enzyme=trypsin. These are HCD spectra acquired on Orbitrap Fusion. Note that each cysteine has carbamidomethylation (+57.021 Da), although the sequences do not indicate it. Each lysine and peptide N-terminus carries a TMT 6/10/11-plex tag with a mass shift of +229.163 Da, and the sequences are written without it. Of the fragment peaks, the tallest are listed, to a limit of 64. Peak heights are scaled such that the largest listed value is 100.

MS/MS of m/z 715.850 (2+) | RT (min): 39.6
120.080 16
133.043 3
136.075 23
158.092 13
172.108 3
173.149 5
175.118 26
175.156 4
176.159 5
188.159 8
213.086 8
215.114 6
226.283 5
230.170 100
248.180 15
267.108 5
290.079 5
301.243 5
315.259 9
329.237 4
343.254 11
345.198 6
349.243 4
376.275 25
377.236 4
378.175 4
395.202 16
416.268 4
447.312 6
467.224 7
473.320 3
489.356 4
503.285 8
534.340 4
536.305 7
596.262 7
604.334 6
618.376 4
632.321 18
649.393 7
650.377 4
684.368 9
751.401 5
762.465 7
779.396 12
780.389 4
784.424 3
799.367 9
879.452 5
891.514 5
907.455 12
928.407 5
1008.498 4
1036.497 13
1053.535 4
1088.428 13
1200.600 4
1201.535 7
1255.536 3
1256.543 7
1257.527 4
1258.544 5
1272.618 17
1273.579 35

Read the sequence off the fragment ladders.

Precursor (2+) at m/z 715.850: neutral mass 1429.685 Da.

From a start of water plus a proton (19.018), the y ions read from the C-terminal end:
y1 175.118: +156.100 = R
y3 395.202: +220.084 = tentatively G + Y, order unknown
y 799.367: +404.165 = a gap that this step does not resolve
y 928.407: +129.040 = E
y 1088.428: +160.021 = C(+57.02)
Beyond the last y ion, up to the whole peptide (MH+): 342.26 = L/I with the terminal +229.16

b series, N-terminal residue first, counted from a proton (1.007):
b1 343.254: +342.247 = L/I with the terminal +229.16
b2 503.285: +160.031 = C(+57.02)
b3 632.321: +129.036 = E
b4 779.396: +147.075 = F
b5 907.455: +128.059 = Q
b6 1036.497: +129.042 = E
The gap from the last b ion to the whole peptide (MH+, less water) is 376.19, which corresponds to a gap that this step does not resolve

Partial sequence: LCEFQE[220.084]R. Read L as L or I.

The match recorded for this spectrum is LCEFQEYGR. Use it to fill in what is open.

The gap of 220.084 is YG, calculated 220.085.
Peptide mass: 1429.686 Da (calculated).

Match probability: 99%
Peaks accounted for:
Imm-F: 120.080
Imm-C(cam): 133.043
Imm-Y: 136.075
y1-NH3: 158.092
y1: 175.118
y2-NH3: 215.114
intact tag: 230.170
a1: 315.259
b1: 343.254
y3-NH3: 378.175
y3: 395.202
b2: 503.285
a3: 604.334
b3: 632.321
a4: 751.401
b4: 779.396
y6: 799.367
a5: 879.452
b5: 907.455
y7: 928.407
a6: 1008.498
b6: 1036.497
y8: 1088.428